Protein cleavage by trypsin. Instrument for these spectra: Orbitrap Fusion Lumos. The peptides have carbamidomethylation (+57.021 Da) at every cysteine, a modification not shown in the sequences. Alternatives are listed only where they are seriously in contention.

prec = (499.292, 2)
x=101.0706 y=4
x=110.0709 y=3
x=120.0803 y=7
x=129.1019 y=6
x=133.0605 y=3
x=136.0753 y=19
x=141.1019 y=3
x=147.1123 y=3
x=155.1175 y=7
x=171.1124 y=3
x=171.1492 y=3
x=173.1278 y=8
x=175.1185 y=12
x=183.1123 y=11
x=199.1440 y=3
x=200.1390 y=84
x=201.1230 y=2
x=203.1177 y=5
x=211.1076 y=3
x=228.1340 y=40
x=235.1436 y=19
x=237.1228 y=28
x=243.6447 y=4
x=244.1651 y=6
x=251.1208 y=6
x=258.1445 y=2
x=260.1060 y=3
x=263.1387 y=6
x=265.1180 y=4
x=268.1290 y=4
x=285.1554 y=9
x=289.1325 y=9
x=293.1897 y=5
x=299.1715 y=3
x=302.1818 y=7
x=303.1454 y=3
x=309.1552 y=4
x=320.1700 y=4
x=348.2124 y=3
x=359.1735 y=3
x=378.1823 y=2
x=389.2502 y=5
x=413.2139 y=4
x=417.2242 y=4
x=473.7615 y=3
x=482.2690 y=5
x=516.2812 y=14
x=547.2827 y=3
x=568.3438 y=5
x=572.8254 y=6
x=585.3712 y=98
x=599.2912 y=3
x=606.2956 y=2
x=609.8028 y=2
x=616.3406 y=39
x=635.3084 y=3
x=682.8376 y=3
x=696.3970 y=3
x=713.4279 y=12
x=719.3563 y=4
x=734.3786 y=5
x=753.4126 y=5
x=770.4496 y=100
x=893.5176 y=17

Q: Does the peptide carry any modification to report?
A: No modifications to list.

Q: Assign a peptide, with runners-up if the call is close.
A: NLGQPVTLR
Confidence in the match: firm, 99%

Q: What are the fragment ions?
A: {"175.1185": "y1", "389.2502": "y3", "585.3712": "y5", "293.1897": "y5++", "713.4279": "y6", "770.4496": "y7", "228.1340": "b2", "285.1554": "b3", "413.2139": "b4", "568.3438": "y5-NH3", "696.3970": "y6-NH3", "348.2124": "y6-H2O++", "211.1076": "b2-NH3", "268.1290": "b3-NH3", "200.1390": "a2", "171.1124": "internal-LG", "173.1278": "internal-VT-CO", "183.1123": "internal-VT-H2O", "201.1230": "internal-VT", "299.1715": "internal-LGQ", "101.0706": "imm. Q"}